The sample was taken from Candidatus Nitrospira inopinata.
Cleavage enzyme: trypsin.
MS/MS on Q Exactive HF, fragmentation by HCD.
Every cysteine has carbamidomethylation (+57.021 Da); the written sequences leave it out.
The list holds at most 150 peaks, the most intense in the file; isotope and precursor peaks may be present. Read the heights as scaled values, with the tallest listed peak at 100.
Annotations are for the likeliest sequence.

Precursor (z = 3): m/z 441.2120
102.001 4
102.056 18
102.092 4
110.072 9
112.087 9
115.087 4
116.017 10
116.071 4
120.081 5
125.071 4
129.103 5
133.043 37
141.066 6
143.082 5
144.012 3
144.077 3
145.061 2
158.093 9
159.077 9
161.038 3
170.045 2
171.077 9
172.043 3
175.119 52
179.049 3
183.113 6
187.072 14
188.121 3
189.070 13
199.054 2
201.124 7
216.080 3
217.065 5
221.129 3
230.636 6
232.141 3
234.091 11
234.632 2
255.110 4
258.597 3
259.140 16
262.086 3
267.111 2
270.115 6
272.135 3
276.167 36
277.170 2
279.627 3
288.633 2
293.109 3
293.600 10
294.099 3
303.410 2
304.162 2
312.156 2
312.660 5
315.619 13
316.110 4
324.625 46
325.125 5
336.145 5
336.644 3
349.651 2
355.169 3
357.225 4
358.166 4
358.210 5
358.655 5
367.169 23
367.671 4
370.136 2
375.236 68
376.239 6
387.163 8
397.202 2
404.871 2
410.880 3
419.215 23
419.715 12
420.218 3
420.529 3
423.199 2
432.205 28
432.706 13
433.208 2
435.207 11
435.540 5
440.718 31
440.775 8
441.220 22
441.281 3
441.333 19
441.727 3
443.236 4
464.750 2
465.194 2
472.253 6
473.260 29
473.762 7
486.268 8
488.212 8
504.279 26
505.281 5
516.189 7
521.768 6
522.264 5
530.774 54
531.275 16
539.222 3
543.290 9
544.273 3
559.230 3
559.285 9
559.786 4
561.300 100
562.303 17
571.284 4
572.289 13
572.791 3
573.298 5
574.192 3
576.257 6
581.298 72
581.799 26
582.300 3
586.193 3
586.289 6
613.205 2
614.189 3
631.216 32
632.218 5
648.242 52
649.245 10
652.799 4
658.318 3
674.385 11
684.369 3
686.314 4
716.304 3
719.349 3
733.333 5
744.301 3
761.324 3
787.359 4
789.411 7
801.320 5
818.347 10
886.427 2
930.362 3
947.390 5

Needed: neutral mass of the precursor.
1320.614 Da, obtained as 3 × (m/z − 1.00728).

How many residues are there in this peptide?
It contains 11 residues.

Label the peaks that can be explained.
175.119 y1+ +R, 276.167 y2+ +T, 375.236 y3+ +V, 188.121 y3++, 504.279 y4+ +E, 561.300 y5+ +G, 674.385 y6+ +I, 789.411 y7+ +D, 473.260 y8++ +R, 530.774 y9++ +D, 581.298 y10++ +T, 262.086 b2+ +CT, 267.111 b4++ +DR, 648.242 b5+ +D, 324.625 b5++, 761.324 b6+ +I, 818.347 b7+ +G, 947.390 b8+ +E, 158.093 y1-NH3+, 259.140 y2-NH3+, 357.225 y3-H2O+, 358.210 y3-NH3+, 486.268 y4-H2O+, 543.290 y5-H2O+, 544.273 y5-NH3+, 464.750 y8-NH3++, 521.768 y9-H2O++, 572.289 y10-H2O++, 516.189 b4-NH3+, 258.597 b4-NH3++, 631.216 b5-NH3+, 315.619 b5-H2O++, 316.110 b5-NH3++, 744.301 b6-NH3+, 801.320 b7-NH3+, 930.362 b8-NH3+, 465.194 b8-H2O++, 133.043 a1+, 234.091 a2+, 733.333 a6+, 435.207 prec-H2O+++, 159.077 GE-CO internal, 183.113 VT-H2O internal, 187.072 GE internal, 201.124 VT internal, 272.135 DR internal, 387.163 DRD internal, 488.212 TDRD internal, 102.056 E immonium, 112.087 R-NH3 immonium, 277.170 y2+ isotope, 325.125 b5++ isotope, 376.239 y3+ isotope, 435.540 prec-H2O+++ isotope, 473.762 y8++ isotope, 505.281 y4+ isotope, 531.275 y9++ isotope, 562.303 y5+ isotope, 572.791 y10-H2O++ isotope, 581.799 y10++ isotope, 582.300 y10++ 2nd isotope, 632.218 b5-NH3+ isotope, 649.245 b5+ isotope

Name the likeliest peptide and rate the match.
CTDRDIGEVTR - very strong

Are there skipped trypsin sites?
Number missed: 1, directly after R4.

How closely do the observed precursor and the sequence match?
With a calculated m/z of 441.2103, the error comes to +3.7 ppm.

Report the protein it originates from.
Putative Quinol-cytochrome c reductase, FeS subunit, modulated with PRC-barrel (Modular protein) (NITINOP_1591, A0A0S4KVP6), residues 12 to 22.